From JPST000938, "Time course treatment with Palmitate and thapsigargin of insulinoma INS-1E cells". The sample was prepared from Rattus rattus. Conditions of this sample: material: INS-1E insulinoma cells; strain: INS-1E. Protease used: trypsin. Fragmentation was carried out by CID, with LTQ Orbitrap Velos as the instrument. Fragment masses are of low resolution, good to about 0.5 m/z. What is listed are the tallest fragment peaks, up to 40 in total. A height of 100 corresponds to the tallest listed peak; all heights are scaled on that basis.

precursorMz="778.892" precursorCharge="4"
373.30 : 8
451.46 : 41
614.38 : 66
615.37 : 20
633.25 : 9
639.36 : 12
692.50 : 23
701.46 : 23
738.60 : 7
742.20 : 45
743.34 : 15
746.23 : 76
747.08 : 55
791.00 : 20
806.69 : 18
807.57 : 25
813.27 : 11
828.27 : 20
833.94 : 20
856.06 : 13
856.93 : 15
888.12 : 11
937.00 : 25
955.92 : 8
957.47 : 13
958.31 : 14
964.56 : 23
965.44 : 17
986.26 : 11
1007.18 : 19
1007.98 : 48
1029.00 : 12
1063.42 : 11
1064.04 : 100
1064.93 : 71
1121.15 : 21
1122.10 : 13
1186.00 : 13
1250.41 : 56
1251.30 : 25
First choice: [Acetyl]-ASK[iTRAQ8plex]EM[Oxidation]FEDTVEERVINEEYK[iTRAQ8plex]
Confidence: 0.99
Monoisotopic mass: 3111.5532 Da
Backbone bonds with an ion: 11 of 19
Neutral mass: 3111.539 Da
Residues the ladder does not order: A1-K3, E4-F6, D8-T9, V10-R13
Matched peaks:
451.46  y1+ +K[iTRAQ8plex]
614.38  y2+ +Y
856.93  y11++
964.56  y13++ +DT
1029.00  y14++ +E
633.25  b3+ +[Acetyl]-ASK[iTRAQ8plex]
701.46  b9++
958.31  b13++
639.36  b13+++
1007.98  b14++ +V
1064.04  b15++ +I
1121.15  b16++ +N
1186.00  b17++ +E
791.00  b17+++
1250.41  b18++ +E
833.94  b18+++